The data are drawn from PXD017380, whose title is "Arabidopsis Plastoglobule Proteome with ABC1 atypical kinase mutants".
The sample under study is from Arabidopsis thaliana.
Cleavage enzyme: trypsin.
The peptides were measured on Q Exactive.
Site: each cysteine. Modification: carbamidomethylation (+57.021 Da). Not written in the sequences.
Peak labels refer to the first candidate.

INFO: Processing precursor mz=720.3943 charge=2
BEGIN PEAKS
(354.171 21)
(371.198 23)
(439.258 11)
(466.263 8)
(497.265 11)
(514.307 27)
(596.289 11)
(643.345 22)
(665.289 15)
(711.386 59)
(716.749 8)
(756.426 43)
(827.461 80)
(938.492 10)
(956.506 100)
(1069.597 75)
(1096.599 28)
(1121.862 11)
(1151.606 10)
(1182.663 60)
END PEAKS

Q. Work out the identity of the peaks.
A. 354.171: b3-NH3, 371.198: b3, 466.263: b4-H2O, 497.265: y4-NH3, 514.307: y4, 596.289: b5-NH3, 643.345: y5, 711.386: precursor-H2O²⁺, 756.426: y6, 827.461: y7, 938.492: y8-H2O, 956.506: y8, 1069.597: y9, 1182.663: y10

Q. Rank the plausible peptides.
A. QELLEAIEPLER
Confidence: 99%
Close rivals: -